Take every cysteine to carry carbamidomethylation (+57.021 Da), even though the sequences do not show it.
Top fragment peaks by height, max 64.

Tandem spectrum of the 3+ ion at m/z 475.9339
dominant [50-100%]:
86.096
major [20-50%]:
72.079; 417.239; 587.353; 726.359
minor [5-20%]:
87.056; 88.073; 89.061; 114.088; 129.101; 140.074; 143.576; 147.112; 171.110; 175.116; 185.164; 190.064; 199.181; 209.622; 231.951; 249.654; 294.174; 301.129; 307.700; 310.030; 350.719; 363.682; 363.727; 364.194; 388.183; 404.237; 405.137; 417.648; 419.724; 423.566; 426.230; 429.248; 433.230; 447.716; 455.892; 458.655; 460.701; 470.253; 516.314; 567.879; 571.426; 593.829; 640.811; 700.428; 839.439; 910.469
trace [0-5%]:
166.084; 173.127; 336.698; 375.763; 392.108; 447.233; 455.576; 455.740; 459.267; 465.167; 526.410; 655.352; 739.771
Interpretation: YHPTNLLAVIER
Match confidence: secure
Mods: none | Mass error: +1.6 ppm | Intensity explained: 55% | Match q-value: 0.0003
Ion assignments:
| m/z | ion |
|---|---|
| 72.079 | Imm-V |
| 86.096 | Imm-L/I |
| 87.056 | Imm-N |
| 175.116 | y1 |
| 249.654 | y4-H2O++ |
| 294.174 | y5++ |
| 301.129 | b2 |
| 350.719 | y6++ |
| 363.682 | b6++ |
| 417.239 | y3 |
| 426.230 | internal PTNL |
| 447.233 | b8-NH3++ |
| 455.740 | b8++ |
| 470.253 | precursor-NH3+++ |
| 516.314 | y4 |
| 587.353 | y5 |
| 700.428 | y6 |
| 726.359 | b6 |
| 839.439 | b7 |
| 910.469 | b8 |

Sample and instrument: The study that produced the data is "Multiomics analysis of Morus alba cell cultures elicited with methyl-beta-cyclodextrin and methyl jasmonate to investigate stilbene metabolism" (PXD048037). The sample was sourced from Morus alba. The sample: material: suspension culture cells; extract: total protein, phenol extraction, tryptic digest. For digestion, trypsin was used. Recorded with CID fragmentation (instrument: 6550 iFunnel Q-TOF LC/MS).